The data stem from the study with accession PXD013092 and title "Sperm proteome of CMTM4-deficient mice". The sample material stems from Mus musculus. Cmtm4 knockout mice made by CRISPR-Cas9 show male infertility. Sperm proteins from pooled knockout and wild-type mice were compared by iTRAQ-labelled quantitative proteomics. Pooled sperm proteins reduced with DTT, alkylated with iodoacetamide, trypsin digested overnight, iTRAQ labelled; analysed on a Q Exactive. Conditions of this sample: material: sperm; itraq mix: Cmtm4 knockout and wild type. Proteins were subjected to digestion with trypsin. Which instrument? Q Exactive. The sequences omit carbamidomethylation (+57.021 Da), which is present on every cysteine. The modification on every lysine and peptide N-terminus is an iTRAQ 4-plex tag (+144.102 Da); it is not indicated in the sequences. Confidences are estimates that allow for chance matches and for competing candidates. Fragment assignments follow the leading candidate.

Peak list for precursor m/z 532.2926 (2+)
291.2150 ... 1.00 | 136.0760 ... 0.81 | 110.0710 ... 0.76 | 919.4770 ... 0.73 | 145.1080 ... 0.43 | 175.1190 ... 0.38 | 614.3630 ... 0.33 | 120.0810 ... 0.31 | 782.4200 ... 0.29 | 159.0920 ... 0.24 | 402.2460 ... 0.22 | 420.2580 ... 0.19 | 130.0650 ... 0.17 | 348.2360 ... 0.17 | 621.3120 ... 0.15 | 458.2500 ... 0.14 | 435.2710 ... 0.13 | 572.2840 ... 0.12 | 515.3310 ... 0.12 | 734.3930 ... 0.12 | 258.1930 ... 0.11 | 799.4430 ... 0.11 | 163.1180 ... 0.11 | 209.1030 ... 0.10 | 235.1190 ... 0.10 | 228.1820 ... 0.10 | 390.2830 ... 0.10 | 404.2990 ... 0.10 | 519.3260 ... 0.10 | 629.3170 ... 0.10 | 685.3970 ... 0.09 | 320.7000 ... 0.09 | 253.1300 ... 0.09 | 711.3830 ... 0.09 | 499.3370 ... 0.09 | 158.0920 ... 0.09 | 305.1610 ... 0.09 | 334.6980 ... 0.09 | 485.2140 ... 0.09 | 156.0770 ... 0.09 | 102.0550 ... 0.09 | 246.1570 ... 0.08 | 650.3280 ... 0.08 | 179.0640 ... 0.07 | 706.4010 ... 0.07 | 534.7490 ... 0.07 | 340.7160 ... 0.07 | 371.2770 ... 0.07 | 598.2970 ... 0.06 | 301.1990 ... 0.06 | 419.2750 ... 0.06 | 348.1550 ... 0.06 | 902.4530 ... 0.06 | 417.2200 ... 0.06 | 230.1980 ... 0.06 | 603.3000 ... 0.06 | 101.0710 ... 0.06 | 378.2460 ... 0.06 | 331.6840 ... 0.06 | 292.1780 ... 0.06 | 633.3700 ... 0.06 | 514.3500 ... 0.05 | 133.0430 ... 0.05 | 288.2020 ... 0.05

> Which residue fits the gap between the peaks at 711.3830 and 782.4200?
Peak-to-peak difference 71.0370; matches alanine (A), residue mass 71.0371.

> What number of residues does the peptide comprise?
7 amino acid residues.

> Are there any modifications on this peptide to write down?
No.

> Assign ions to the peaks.
102.0550,imm E
110.0710,imm H
120.0810,imm F
145.1080,cleaved tag
158.0920,y1-NH3
175.1190,y1
305.1610,y2-NH3
348.1550,int(AFE)
435.2710,y3
629.3170,b4
711.3830,y5
782.4200,y6

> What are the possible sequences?
HAFEIFR
Posterior probability: 95%
Close rivals: none in contention

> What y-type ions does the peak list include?
y1, y3, y5 and y6.

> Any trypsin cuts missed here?
Missed sites: 0.